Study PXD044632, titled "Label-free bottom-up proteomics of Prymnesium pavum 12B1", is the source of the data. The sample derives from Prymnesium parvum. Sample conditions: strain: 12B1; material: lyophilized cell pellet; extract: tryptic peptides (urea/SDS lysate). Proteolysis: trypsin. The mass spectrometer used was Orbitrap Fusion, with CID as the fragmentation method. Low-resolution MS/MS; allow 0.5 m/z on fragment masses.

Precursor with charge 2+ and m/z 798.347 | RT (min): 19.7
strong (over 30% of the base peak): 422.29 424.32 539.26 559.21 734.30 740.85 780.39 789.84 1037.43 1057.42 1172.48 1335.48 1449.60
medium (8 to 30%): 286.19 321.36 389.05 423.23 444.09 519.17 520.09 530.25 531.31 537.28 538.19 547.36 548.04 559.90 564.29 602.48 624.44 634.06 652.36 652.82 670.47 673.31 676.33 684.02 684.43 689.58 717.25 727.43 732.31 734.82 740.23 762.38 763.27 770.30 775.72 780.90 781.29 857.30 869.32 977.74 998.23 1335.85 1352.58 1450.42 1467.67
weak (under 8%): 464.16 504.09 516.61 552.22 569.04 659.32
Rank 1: DEASRPAGASDDYNK 0.99
Modifications: none
Monoisotopic mass: 1594.6859 Da
Share of listed intensity explained: 40%
Bonds covered: 8 of 14
Protein match: ABC transporter domain-containing protein (AB1Y20_013293, A0AB34IN09)
Taxon: Prymnesium parvum
Residues whose order the peaks leave open: A3-R5, P6-A7, G8-D11
Ions assigned: 424.32 = y3 | 519.17 = y10++ | 539.26 = y4 | 559.21 = b5 | 659.32 = b13-H2O++ | 676.33 = y13++ | 727.43 = b7 | 740.85 = y14++ | 869.32 = y8 | 1037.43 = y10 | 1057.42 = b11 | 1172.48 = b12 | 1335.48 = b13 | 1449.60 = b14 | 1450.42 = b14 isotope